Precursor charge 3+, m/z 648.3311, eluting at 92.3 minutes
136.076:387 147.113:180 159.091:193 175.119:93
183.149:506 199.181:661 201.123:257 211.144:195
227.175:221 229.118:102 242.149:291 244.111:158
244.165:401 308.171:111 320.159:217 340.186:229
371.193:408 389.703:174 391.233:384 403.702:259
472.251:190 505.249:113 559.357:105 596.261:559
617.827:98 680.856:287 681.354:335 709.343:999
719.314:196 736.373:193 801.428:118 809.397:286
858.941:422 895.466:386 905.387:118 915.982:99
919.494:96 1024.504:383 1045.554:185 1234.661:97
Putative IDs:
#1 AVHGC[+57.0215]ALPIEGSNFVFPK (0.99)
Chemical formula: C89H135N23O24S
Intensity explained: 40%
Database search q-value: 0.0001
Neutral mass: 1941.971 Da
Order not fixed by the main ion series: A1-H3, G4-A6, G11-V15
Annotation:
147.113  y1
244.165  y2
308.171  b3
340.186  int PIE
391.233  y3
403.702  b8^2
596.261  b6
617.827  y11^2
681.354  a7
709.343  b7
895.466  y8
1024.504  y9

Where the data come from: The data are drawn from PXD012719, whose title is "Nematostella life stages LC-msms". The sample was sourced from Nematostella vectensis. The proteins underwent trypsin digestion. Spectra from Q Exactive, fragmentation method HCD.